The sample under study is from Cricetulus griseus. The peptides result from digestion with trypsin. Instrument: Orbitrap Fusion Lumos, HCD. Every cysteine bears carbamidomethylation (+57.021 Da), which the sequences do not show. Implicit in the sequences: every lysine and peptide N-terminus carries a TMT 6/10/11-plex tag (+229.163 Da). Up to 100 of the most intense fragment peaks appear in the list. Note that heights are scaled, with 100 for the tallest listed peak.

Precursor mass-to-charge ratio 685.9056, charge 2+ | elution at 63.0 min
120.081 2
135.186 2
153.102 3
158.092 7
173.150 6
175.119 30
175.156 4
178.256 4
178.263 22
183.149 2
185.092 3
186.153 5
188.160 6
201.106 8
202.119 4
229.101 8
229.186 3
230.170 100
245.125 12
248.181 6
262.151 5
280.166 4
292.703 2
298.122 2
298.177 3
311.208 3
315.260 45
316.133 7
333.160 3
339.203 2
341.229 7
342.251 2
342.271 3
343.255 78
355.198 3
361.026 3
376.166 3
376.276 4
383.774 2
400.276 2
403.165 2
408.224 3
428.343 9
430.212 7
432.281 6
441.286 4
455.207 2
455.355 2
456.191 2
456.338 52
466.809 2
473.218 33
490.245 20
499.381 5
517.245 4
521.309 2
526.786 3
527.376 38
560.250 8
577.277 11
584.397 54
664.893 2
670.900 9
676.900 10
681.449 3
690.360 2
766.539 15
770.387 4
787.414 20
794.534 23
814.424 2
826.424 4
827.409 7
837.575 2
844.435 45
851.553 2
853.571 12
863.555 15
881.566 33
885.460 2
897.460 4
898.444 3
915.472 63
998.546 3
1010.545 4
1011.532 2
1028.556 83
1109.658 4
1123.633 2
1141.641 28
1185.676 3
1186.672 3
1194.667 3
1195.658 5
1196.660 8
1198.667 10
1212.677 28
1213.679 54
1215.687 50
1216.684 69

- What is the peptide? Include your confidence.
  LLAGPLSPMSR
How sure: 99%

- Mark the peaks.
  [(158.09, "y1-NH3"), (175.12, "y1"), (185.09, "int SP"), (201.11, "int PM-CO"), (229.10, "int PM"), (230.17, "cleaved tag"), (245.13, "y2-NH3"), (262.15, "y2"), (280.17, "int PLS-H2O"), (298.12, "int SPM-H2O"), (298.18, "int PLS"), (315.26, "a1"), (316.13, "int SPM"), (339.20, "int LAGP"), (343.26, "b1"), (355.20, "int GPLS"), (376.17, "y3-NH3"), (403.17, "int SPMS"), (428.34, "a2"), (456.34, "b2"), (473.22, "y4-NH3"), (490.25, "y4"), (499.38, "a3"), (527.38, "b3"), (560.25, "y5-NH3"), (577.28, "y5"), (584.40, "b4"), (676.90, "parent-H2O^2+"), (681.45, "b5"), (690.36, "y6"), (766.54, "a6"), (770.39, "y7-NH3"), (787.41, "y7"), (794.53, "b6"), (826.42, "y8-H2O"), (827.41, "y8-NH3"), (844.44, "y8"), (853.57, "a7"), (863.56, "b7-H2O"), (881.57, "b7"), (897.46, "y9-H2O"), (898.44, "y9-NH3"), (915.47, "y9"), (1010.55, "y10-H2O"), (1011.53, "y10-NH3"), (1028.56, "y10"), (1109.66, "b9")]